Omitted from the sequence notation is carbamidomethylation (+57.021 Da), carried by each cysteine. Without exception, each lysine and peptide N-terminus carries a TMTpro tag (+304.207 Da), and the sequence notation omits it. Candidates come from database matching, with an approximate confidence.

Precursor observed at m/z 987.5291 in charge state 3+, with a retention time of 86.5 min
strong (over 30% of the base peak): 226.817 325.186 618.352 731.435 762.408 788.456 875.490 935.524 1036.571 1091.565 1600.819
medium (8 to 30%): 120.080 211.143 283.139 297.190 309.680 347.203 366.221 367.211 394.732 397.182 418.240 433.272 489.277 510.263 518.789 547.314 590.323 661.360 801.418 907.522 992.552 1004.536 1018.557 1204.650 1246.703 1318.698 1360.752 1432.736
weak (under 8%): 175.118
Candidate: QNALGFTPLNPANNLSELTATAATAR (prob. 99%)
PTMs: only the fixed ones
Molecular formula: C122[13C]7H211N35[15N]2O42
Theoretical neutral mass: 2959.5688 Da
Mass error: -1.1 ppm
Bond coverage: 22 of 25
Source protein: Cell wall surface anchor family protein (Bd2582, Q6MK32)
Location: 451-476
Protein's organism: Bdellovibrio bacteriovorus
Precursor neutral mass: 2959.565 Da
Residues whose order the peaks leave open: P8-L9, P11-A12, T24-A25
What each peak is: imm. F = 120.080, y1 = 175.118, int. PL = 211.143, int. NPA = 283.139, int. PLN = 325.186, y3 = 347.203, int. NPAN = 397.182, y4 = 418.240, b1 = 433.272, y5 = 489.277, int. PANNL = 510.263, b2 = 547.314, y6 = 590.323, b3 = 618.352, y7 = 661.360, b4 = 731.435, y8 = 762.408, b5 = 788.456, y9 = 875.490, a6 = 907.522, b6 = 935.524, y10 = 1004.536, b7-18 = 1018.557, b7 = 1036.571, y11 = 1091.565, y12 = 1204.650, b9 = 1246.703, y13 = 1318.698, b10 = 1360.752, y14 = 1432.736, y16 = 1600.819

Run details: This sample is of Bdellovibrio bacteriovorus HD100 origin. Conditions of this sample: strain: HD100 and K-12 MG1655; material: cell pellet; genotype: wild type; medium: Ca/HEPES buffer. The proteins were cleaved with trypsin. These spectra were measured on Orbitrap Fusion Lumos.